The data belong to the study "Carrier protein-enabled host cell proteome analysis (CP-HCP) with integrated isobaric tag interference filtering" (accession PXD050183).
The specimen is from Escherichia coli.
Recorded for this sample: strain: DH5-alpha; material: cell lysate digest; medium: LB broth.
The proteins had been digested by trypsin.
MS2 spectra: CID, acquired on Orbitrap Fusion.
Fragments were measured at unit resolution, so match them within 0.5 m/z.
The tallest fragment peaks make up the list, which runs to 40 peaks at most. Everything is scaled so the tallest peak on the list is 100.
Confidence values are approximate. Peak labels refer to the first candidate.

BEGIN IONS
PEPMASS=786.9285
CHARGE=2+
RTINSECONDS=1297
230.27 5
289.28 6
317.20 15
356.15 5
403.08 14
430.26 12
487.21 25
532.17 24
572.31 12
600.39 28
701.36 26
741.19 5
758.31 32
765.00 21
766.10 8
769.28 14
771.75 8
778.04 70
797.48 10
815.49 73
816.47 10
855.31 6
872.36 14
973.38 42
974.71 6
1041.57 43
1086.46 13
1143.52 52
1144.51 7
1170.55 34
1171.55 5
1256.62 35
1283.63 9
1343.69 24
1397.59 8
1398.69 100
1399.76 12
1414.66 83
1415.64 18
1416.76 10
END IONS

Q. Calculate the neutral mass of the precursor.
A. Taking the proton mass 1.00728 off the m/z and then multiplying by 2 gives 1571.842 Da.

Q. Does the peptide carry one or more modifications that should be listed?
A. Modified: yes (a TMT 6/10/11-plex tag on the N-terminus).

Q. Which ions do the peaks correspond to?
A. 403.08 = y3 +IDR, 532.17 = y4 +E, 758.31 = y6 +PE, 872.36 = y7 +N, 973.38 = y8 +T, 1086.46 = y9 +I, 1143.52 = y10 +G, 1256.62 = y11 +L, 317.20 = b1 +(tmt)-S, 430.26 = b2 +L, 487.21 = b3 +G, 600.39 = b4 +I, 701.36 = b5 +T, 815.49 = b6 +N, 1041.57 = b8 +PE, 1170.55 = b9 +E, 1283.63 = b10 +I, 1398.69 = b11 +D, 741.19 = y6-NH3, 855.31 = y7-NH3, 797.48 = b6-H2O, 289.28 = a1, 572.31 = a4 or y10^2+, 778.04 = parent-H2O^2+, 816.47 = b6 13C, 1144.51 = y10 13C, 1171.55 = b9 13C, 1399.76 = b11 13C

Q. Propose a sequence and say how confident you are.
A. (tmt)-SLGITNPEEIDR
Confidence: 0.99

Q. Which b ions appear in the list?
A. b1, b2, b3, b4, b5, b6, b8, b9, b10 and b11.